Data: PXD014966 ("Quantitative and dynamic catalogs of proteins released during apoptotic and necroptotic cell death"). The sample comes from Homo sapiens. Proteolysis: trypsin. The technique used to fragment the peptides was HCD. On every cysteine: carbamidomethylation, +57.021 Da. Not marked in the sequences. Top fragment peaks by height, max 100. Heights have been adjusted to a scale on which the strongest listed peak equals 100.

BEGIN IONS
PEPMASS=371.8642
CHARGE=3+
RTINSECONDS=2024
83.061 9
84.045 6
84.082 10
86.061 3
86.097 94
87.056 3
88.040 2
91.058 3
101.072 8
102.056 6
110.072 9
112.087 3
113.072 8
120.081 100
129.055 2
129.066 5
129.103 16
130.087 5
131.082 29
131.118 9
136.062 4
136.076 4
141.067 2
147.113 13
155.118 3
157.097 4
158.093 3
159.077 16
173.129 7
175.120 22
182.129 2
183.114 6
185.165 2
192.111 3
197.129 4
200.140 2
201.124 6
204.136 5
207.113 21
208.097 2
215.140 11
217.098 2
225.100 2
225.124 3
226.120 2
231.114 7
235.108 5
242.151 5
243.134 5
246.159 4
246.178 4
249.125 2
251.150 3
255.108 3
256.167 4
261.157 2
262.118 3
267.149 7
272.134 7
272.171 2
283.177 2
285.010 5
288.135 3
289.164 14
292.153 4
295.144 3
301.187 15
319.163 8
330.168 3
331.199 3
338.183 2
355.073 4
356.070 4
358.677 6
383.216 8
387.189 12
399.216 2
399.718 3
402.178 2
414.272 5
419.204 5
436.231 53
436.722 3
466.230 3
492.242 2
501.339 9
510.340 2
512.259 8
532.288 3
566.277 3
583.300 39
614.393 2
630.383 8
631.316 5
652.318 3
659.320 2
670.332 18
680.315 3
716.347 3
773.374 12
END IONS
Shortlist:
1) LQVGGFEHAR (confident)
Modifications: none; Calculated mass: 1112.5727 Da; Matched intensity: 39%; Backbone bonds with an ion: 8 of 9; Species: Homo sapiens; Precursor neutral mass: 1112.571 Da; Order not shown by the fragments: L1-Q2
Fragment assignments: 84.045 (immonium E-H2O); 86.097 (immonium L/I); 101.072 (immonium Q); 102.056 (immonium E); 110.072 (immonium H); 112.087 (immonium R-NH3); 120.081 (immonium F); 158.093 (y1-NH3); 175.120 (y1); 192.111 (y3++); 225.124 (b2-NH3); 242.151 (b2); 246.159 (y2); 262.118 (GGF internal); 330.168 (y5++); 358.677 (y6++); 383.216 (y3); 387.189 (y7++); 436.722 (y8++); 492.242 (y9-NH3++); 512.259 (y4); 659.320 (y5); 716.347 (y6); 773.374 (y7)